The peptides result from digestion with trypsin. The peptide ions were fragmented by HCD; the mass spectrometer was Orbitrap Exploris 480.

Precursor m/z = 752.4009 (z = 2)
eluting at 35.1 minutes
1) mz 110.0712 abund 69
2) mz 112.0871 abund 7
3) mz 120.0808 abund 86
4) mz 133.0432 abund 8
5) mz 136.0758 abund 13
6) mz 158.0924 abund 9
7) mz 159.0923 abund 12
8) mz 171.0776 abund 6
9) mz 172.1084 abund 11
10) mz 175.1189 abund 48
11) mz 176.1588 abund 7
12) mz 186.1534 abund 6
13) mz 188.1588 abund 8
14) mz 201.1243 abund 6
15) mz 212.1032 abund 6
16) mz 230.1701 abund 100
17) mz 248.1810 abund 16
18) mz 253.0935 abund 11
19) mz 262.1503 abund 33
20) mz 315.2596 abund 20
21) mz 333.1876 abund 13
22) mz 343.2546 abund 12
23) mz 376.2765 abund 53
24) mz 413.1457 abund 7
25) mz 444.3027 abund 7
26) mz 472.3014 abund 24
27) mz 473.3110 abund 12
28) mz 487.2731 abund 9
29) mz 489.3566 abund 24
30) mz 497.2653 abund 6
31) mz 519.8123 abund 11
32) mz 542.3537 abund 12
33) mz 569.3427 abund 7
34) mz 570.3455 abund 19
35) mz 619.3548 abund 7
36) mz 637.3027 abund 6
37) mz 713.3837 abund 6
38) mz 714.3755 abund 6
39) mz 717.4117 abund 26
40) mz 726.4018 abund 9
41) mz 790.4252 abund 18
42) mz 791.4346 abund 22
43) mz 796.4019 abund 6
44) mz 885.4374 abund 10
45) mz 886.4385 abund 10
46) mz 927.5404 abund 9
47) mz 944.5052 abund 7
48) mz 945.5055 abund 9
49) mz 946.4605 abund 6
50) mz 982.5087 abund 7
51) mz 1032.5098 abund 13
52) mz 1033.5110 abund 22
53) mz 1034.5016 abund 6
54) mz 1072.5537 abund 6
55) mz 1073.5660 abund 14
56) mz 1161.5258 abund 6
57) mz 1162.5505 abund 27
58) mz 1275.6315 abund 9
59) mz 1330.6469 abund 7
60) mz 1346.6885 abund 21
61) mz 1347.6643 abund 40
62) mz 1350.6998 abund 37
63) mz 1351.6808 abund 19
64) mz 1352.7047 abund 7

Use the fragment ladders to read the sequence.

Since the precursor at m/z 752.4009 has charge 2+, its neutral mass is 1502.787 Da.

The y-ion series, read from the C-terminus, with a start of 19.018 (water plus a proton):
y1 175.1189: +156.1011 = R
y? 714.3755: +539.2566 = a stretch that the mass alone does not identify
y? 885.4374: +171.0619 = a gap, perhaps G + N
y? 1032.5098: +147.0724 = F
Between the last y ion and the whole peptide (MH+): 471.28 = a gap, perhaps E + L/I, after taking off the terminal +229.16

b series, N-terminal end first, starting from the mass of a proton (1.007):
b1 343.2546: +342.2473 = L/I with the terminal +229.16
b2 472.3014: +129.0468 = E
b3 619.3548: +147.0534 = F
b? 790.4252: +171.0704 = a gap, perhaps G + N
b? 944.5052: +154.0800 = a gap, perhaps G + P
b? 1072.5537: +128.0485 = Q
Whole peptide (MH+, less water) minus the last b ion: 413.23 = a stretch that the mass alone does not identify

b 1072.5537 plus y 175.1189 differs from the neutral mass plus two protons by 257.13 = a gap, perhaps A + W, or R + T

Sequence with mass gaps: [TMT6plex]-LEF<171.0704><154.0800>Q<257.13>R. Each L may be isoleucine.

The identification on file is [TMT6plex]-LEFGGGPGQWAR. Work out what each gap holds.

GGG weighs 171.064, for the gap of 171.0704.
PG weighs 154.074, for the gap of 154.0800.
WA weighs 257.116, for the gap of 257.13.
The peptide's calculated mass is 1502.783 Da.

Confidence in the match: 99%
Peak assignments: 230.1701 -> cleaved tag, 120.0808 -> immonium F, 175.1189 -> y1, 472.3014 -> b2, 315.2596 -> a1, 790.4252 -> b6, 1032.5098 -> y10, 343.2546 -> b1, 159.0923 -> immonium W, 886.4385 -> y9 iso1, 885.4374 -> y9, 158.0924 -> y1-NH3, 619.3548 -> b3, 112.0871 -> immonium R-NH3, 444.3027 -> a2, 944.5052 -> b8, 714.3755 -> y6, 212.1032 -> GGP internal, 1072.5537 -> b9, 1161.5258 -> y11